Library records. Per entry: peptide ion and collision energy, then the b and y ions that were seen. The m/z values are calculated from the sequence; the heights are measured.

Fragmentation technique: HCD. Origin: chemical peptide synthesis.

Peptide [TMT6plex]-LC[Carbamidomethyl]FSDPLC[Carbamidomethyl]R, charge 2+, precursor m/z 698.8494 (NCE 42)
545.286|100% <y4>
852.412|30% <b5>
175.119|21% <y1>
343.254|14% <b1>
503.285|12% <b2>
650.353|5% <b3>
737.385|5% <b4>
335.150|4% <y2>
1054.444|2% <y8>
448.234|1% <y3>

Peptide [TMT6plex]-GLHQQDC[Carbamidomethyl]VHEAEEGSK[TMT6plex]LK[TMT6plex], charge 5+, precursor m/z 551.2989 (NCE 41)
400.276|100% <b2>
537.335|60% <b3>
454.743|58% <b6++>
660.400|54% <y8++>
495.839|45% <y5++>
534.758|44% <b7++>
287.192|33% <b1>
376.276|32% <y1>
560.361|32% <y6++>
624.882|32% <y7++>
724.922|28% <y9++>
333.200|23% <b4++>
397.230|19% <b5++>
489.360|19% <y2>
269.171|18% <b3++>
584.293|13% <b8++>
467.328|12% <y4++>
665.393|12% <b4>
793.452|12% <b5>
423.812|8% <y3++>
529.303|8% <y10+++>
435.550|7% <b9+++>
478.565|6% <b10+++>
908.479|5% <b6>
652.822|3% <b9++>
717.343|3% <b10++>
990.671|3% <y5>
1068.509|3% <b7>
502.244|2% <b11+++>
846.618|2% <y3>
1119.714|2% <y6>

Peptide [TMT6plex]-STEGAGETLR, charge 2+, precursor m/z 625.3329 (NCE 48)
175.119|100% <y1>
604.314|24% <b4>
317.202|23% <b1>
732.373|18% <b6>
389.251|17% <y3>
288.203|15% <y2>
547.292|14% <b3>
675.351|13% <b5>
703.373|12% <y7>
861.415|12% <b7>
418.250|10% <b2>
575.315|3% <y5>
832.416|3% <y8>
933.464|3% <y9>
646.352|2% <y6>
962.463|2% <b8>
518.293|1% <y4>

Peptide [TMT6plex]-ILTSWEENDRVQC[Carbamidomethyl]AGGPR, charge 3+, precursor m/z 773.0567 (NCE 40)
343.254|100% <b1>
500.759|63% <y9++>
175.119|56% <y1>
644.418|56% <b4>
456.338|47% <b2>
844.409|45% <y8>
745.341|44% <y7>
557.386|35% <b3>
617.282|35% <y6>
457.252|24% <y5>
386.215|23% <y4>
679.815|23% <y12++>
959.540|23% <b6>
830.497|22% <b5>
615.294|21% <y11++>
272.172|19% <y2>
987.958|17% <y17++>
329.193|13% <y3>
737.380|13% <b10++>
1088.583|11% <b7>
880.892|10% <y15++>
1317.652|10% <b9>
1072.026|9% <b17++>
1000.510|8% <y9>
1023.499|8% <b16++>
850.944|7% <b12++>
966.478|6% <b14++>
994.989|6% <b15++>
930.959|5% <b13++>
558.272|4% <y10++>
744.336|3% <y13++>
786.915|3% <b11++>

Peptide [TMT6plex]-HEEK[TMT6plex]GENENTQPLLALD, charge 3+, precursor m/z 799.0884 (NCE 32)
877.939|100% <b11++>
983.008|21% <b13++>
813.910|16% <b10++>
763.386|10% <b9++>
247.129|9% <y2>
1039.550|8% <b14++>
706.365|6% <b8++>
1075.068|6% <b15++>
641.387|4% <y6>
926.466|4% <b12++>
318.166|2% <y3>
584.822|2% <b6++>
641.843|2% <b7++>
367.229|1% <b1>
625.314|1% <b3>

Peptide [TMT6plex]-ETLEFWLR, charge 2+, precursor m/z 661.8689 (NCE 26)
175.119|100% <y1>
702.387|100% <b4>
621.351|93% <y4>
849.456|73% <b5>
1035.535|72% <b6>
1148.619|59% <b7>
964.525|41% <y7>
359.213|35% <b1>
750.393|13% <y5>
460.260|11% <b2>
573.345|11% <b3>
863.477|10% <y6>
474.282|9% <y3>
288.203|5% <y2>

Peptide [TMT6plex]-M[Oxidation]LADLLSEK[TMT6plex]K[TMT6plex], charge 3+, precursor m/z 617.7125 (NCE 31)
588.392|100% <y6++>
737.966|35% <y9++>
676.354|34% <b4>
367.270|27% <y2++>
475.308|27% <y4++>
681.424|24% <y8++>
376.276|13% <y1>
377.206|12% <b1>
645.905|12% <y7++>
431.792|10% <y3++>
949.608|10% <y4>
531.850|9% <y5++>
490.290|7% <b2>
902.522|6% <b6>
561.327|5% <b3>
1118.596|5% <b8>
733.534|4% <y2>
789.438|4% <b5>
1062.692|4% <y5>

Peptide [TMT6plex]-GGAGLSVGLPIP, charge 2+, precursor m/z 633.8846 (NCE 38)
828.478|100% <b8>
941.562|47% <b9>
672.388|36% <b6>
116.071|35% <y1>
585.356|22% <b5>
472.272|14% <b4>
415.250|13% <b3>
771.456|12% <b7>
326.207|8% <y3>
923.556|6% <y10>
229.155|5% <y2>
287.192|4% <b1>

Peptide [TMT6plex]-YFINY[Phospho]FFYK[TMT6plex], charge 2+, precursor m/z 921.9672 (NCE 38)
393.234|100% <b1>
540.302|84% <b2>
376.276|83% <y1>
539.339|57% <y2>
767.429|49% <b4>
653.386|43% <b3>
686.407|37% <y3>
833.476|31% <y4>
1010.459|31% <b5>
1190.548|22% <y6>
1304.595|19% <b7>
1157.527|16% <b6>
1303.633|16% <y7>
1076.505|13% <y5>
1467.659|6% <b8>

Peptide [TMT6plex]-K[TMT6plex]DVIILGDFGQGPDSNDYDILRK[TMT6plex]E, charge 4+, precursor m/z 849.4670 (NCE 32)
514.349|100% <b5++>
656.916|100% <b8++>
875.944|97% <y13++>
570.891|86% <b6++>
457.807|67% <b4++>
1128.042|59% <y18++>
351.731|55% <b2++>
847.433|52% <y12++>
741.393|51% <y10++>
968.484|50% <y15++>
730.450|48% <b9++>
822.990|43% <b11++>
583.343|37% <y7++>
401.265|33% <b3++>
444.297|33% <y5++>
1042.018|33% <y16++>
1184.585|30% <y19++>
599.402|29% <b7++>
758.961|29% <b10++>
851.501|28% <b12++>
914.608|14% <b4>
1099.532|13% <y17++>
1027.692|12% <b5>
1241.127|12% <y20++>
957.540|11% <b14++>
939.973|10% <y14++>
798.907|9% <y11++>
887.588|8% <y5>
1312.824|8% <b8>
1347.203|8% <y22++>
505.318|7% <y2>
702.455|7% <b2>
1115.591|7% <b17++>
1140.776|7% <b6>
1254.637|6% <b19++>
565.291|5% <y12+++>
801.523|5% <b3>
1165.678|5% <y7>
790.059|4% <y19+++>
1197.797|4% <b7>
1297.669|4% <y21++>
640.856|3% <y8++>
695.015|3% <y16+++>
697.878|3% <y9++>

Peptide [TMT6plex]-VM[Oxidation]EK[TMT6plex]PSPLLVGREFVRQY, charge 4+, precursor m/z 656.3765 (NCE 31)
678.902|100% <b8++>
481.791|98% <b4++>
735.444|67% <b9++>
573.833|58% <b6++>
830.962|55% <y14++>
673.396|52% <y15+++>
329.239|45% <b1>
182.081|40% <y1>
594.695|32% <b12+++>
637.709|32% <b13+++>
738.920|30% <y12++>
712.378|27% <y5>
716.411|25% <y16+++>
719.755|25% <b15+++>
765.422|25% <y17+++>
841.420|25% <y6>
565.309|22% <y4>
686.732|20% <b14+++>
310.140|18% <y2>
605.317|18% <b3>
771.789|15% <b16+++>
466.241|12% <y3>
622.360|12% <b7++>
784.978|12% <b10++>
476.274|8% <b2>
782.436|8% <y13++>
527.775|5% <y8++>
690.393|5% <y11++>

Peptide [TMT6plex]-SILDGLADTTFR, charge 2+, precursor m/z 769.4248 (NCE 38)
524.283|100% <y4>
317.202|96% <b1>
175.119|74% <y1>
658.397|61% <b4>
430.286|51% <b2>
880.452|40% <y8>
715.419|28% <b5>
543.370|22% <b3>
828.503|14% <b6>
322.187|12% <y2>
1014.567|11% <b8>
423.235|8% <y3>
639.310|7% <y5>
899.540|5% <b7>
995.479|5% <y9>
710.347|4% <y6>
1108.563|4% <y10>
1221.647|3% <y11>

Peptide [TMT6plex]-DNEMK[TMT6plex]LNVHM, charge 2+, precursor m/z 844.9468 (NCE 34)
652.358|100% <b7++>
287.117|44% <y2>
701.892|33% <b8++>
345.197|29% <b1>
770.421|21% <b9++>
538.794|18% <b5++>
595.336|17% <b6++>
588.283|14% <b3>
1303.708|14% <b7>
719.323|10% <b4>
459.240|7% <b2>
1076.581|7% <b5>
1189.665|5% <b6>
500.229|4% <y4>
970.571|4% <y6>
386.186|3% <y3>
1101.611|3% <y7>
1344.697|3% <y9>
1402.776|3% <b8>
613.313|2% <y5>
150.058|1% <y1>

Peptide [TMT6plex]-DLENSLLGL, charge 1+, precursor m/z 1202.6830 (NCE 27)
1014.567|100% <b7>
901.483|72% <b6>
788.399|34% <b5>
1071.588|32% <b8>
587.324|23% <b3>
701.367|18% <b4>
345.197|9% <b1>
458.281|9% <b2>
858.493|1% <y8>